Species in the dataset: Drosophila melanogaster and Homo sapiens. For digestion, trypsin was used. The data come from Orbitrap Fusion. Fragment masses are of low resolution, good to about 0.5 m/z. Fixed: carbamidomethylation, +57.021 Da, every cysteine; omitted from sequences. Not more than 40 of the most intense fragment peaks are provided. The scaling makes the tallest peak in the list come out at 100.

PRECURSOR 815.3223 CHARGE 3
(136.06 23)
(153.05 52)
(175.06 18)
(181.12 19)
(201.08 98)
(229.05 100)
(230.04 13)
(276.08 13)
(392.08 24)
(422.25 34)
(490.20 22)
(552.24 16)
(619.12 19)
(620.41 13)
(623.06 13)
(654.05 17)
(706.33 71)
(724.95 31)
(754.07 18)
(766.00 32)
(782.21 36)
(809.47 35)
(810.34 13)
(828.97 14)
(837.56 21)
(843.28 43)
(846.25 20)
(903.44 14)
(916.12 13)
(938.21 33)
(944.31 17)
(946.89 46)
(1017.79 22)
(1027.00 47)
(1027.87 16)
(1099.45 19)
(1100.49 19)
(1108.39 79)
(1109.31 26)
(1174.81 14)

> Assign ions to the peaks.
y_1+ +R 175.06, y_2+ +T 276.08, y_4+ +TL 490.20, y_5+ +E 619.12, y_6+ +S 706.33, y_7+ +H 843.28, y_7++ 422.25, y_8+ +T 944.31, y_12++ 724.95, y_13++ +N 782.21, y_14++ +E 846.25, y_15++ +N 903.44, y_16++ +S 946.89, y_17++ +C 1027.00, y_18++ +Y 1108.39, b_2+ +PM 229.05, b_3+ +Y 392.08, b_4+ +C 552.24, y_17-H2O++ 1017.79, y_18-H2O++ 1099.45, a_2+ 201.08, precursor-H2O+++ 809.47, imm. Y 136.06

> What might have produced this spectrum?
PMYCSNENDNDCTHSETLTR
Confidence in the match: 0.99

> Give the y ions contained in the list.
y1, y2, y4, y5, y6, y7, y8, y12, y13, y14, y15, y16, y17 and y18.

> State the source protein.
Purple acid phosphatase (Dmel\CG1637, X2JB52, Drosophila melanogaster), residues 308 to 327.

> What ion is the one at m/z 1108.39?
The peak at m/z 1108.39 comes from y_18++, that is, the last 18 residues (YCSNENDNDCTHSETLTR), charge 2+.